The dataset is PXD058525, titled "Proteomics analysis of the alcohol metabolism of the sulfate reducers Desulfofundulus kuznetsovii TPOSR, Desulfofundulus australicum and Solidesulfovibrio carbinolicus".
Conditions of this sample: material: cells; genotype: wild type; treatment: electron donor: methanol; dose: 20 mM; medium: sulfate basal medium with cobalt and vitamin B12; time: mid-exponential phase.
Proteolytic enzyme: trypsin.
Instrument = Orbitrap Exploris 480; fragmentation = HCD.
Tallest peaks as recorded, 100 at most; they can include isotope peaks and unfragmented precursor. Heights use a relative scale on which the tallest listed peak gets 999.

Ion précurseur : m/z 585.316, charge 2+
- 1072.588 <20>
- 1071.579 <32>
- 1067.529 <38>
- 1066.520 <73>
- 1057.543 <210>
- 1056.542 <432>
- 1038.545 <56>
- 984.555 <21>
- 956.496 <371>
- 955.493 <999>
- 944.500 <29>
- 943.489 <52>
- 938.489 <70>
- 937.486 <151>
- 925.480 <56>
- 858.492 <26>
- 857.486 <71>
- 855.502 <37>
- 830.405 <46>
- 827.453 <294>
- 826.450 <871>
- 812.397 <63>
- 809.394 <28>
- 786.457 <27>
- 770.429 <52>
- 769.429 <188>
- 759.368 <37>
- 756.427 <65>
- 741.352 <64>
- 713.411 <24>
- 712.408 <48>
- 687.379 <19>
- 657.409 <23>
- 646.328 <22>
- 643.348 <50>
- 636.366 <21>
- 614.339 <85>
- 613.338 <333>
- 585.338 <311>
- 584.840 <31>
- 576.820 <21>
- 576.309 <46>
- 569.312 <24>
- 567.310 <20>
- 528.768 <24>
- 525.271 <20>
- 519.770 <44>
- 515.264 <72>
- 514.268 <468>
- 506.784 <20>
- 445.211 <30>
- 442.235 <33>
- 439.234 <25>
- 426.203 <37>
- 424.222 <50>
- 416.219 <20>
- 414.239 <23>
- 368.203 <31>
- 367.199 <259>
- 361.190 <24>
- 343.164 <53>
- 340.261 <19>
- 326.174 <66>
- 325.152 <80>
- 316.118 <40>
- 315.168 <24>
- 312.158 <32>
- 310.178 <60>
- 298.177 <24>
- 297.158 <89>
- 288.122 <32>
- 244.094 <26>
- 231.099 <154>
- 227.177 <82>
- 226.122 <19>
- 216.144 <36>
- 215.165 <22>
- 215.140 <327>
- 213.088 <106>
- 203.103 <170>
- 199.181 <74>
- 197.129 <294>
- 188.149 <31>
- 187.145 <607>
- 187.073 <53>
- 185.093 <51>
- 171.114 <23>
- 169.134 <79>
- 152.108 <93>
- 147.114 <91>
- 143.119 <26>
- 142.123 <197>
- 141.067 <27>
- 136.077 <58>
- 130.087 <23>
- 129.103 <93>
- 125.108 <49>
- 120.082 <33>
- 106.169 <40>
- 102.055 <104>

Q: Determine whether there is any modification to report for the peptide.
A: No, none to report.

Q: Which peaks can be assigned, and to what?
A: 147.114 y1 +K | 310.178 y2 +Y | 367.199 y3 +G | 514.268 y4 +F | 613.338 y5 +V | 712.408 y6 +V | 769.429 y7 +G | 826.450 y8 +G | 955.493 y9 +E | 1056.542 y10 +T | 215.140 b2 +LT | 129.103 y1-H2O | 130.087 y1-NH3 | 937.486 y9-H2O | 519.770 y10-H2O++ | 197.129 b2-H2O | 326.174 b3-H2O | 187.145 a2 | 576.309 prec-H2O++ | 187.073 internal EG | 203.103 internal TE-CO | 213.088 internal TE-H2O | 231.099 internal TE | 244.094 internal EGG | 288.122 internal TEG | 343.164 internal EGGV | 102.055 immonium E | 120.082 immonium F | 136.077 immonium Y | 188.149 a2 isotope | 216.144 b2 isotope | 368.203 y3 isotope | 614.339 y5 isotope | 713.411 y6 isotope | 770.429 y7 isotope | 827.453 y8 isotope | 938.489 y9-H2O isotope | 956.496 y9 isotope | 1057.543 y10 isotope

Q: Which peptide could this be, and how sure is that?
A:
1. LTEGGVVFGYK, probability 0.99

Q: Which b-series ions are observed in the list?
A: b2.

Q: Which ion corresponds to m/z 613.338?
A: That peak, m/z 613.338, is y5: the last 5 residues (VFGYK), charge 1+.

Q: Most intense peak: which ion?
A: m/z 955.493 corresponds to y9, i.e. the last 9 residues (EGGVVFGYK), charge 1+.

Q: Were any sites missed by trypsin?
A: None were missed.